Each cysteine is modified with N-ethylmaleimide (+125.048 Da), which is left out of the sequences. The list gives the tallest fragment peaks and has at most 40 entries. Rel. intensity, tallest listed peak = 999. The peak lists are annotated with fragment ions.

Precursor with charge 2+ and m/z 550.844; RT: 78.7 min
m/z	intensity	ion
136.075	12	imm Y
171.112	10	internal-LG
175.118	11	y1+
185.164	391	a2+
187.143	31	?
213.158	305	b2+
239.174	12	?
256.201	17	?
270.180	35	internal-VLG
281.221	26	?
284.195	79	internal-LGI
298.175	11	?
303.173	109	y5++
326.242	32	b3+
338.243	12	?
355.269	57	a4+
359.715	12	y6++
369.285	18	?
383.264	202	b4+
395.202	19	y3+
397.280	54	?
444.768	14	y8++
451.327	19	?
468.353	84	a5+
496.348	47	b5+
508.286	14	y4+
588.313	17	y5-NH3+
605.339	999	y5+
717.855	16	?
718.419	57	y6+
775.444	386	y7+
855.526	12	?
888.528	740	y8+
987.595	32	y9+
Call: LVLGIPLYGR
Chance of being right: 99%
Modifications: none
Formula: C53H89N13O12
Theoretical neutral mass: 1099.6754 Da
Intensity explained: 94%
Bonds covered: 8 of 9

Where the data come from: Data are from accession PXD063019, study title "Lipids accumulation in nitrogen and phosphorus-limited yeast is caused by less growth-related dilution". Species listed for the study: Yarrowia lipolytica and Rhodotorula toruloides. The proteins underwent trypsin digestion. The peptide ions were fragmented by HCD.